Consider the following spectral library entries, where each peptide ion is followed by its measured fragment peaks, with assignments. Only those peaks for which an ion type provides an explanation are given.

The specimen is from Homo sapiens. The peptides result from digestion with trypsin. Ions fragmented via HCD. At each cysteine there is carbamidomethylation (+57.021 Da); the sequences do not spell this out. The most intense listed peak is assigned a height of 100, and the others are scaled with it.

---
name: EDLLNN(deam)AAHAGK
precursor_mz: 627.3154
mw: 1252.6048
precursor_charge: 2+
mz: [110.072, 129.103, 147.114, 199.182, 204.136, 209.104, 217.083, 227.068, 227.177, 245.079, 275.173, 280.142, 330.168, 340.153, 358.164, 392.194, 394.222, 412.234, 448.737, 453.236, 483.271, 505.280, 554.309, 562.794, 618.311, 669.337, 766.354, 783.380, 879.439, 896.465, 979.455, 1009.555]
abundance: [6.4, 7.0, 4.4, 8.2, 13.3, 6.1, 6.1, 12.6, 4.8, 56.2, 20.4, 4.7, 5.7, 14.3, 43.8, 5.2, 4.5, 20.9, 11.7, 5.2, 14.5, 14.1, 23.2, 5.5, 14.8, 31.4, 14.4, 100.0, 5.0, 45.6, 3.9, 9.2]
label: ["immonium H", "y1-H2O", "y1", "internal LL-CO", "y2", "internal AH", "a2", "b2-H2O", "internal LL", "b2", "y3", "internal AAH", "a3", "b3-H2O", "b3", "y8++", "y4-H2O", "y4", "y9++", "b4-H2O", "y5", "y10++", "y6", "y11++", "prec-H2O++", "y7", "y8-NH3", "y8", "y9-NH3", "y9", "b9", "y10"]
Confidence: 0.99

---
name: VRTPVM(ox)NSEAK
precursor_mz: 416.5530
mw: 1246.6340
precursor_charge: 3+
mz: [102.055, 112.087, 120.081, 129.102, 130.087, 147.113, 218.150, 227.642, 256.177, 329.182, 331.125, 347.193, 357.224, 395.219, 434.224, 525.351, 531.240, 548.268, 553.346, 631.305, 695.304]
abundance: [16.4, 7.1, 31.8, 59.4, 26.1, 27.3, 35.2, 23.4, 17.2, 18.4, 6.7, 5.9, 80.8, 17.1, 18.0, 29.1, 14.5, 45.3, 100.0, 27.5, 30.7]
label: ["immonium E", "immonium R-NH3", "b2-NH3++", "y1-H2O", "y1-NH3", "y1", "y2", "b4++", "b2", "y3-H2O", "internal NSE", "y3", "b3", "prec-CH4SO+++", "y4", "a5", "y5-NH3", "y5", "b5", "y6-CH4SO", "y6"]
Confidence: 0.99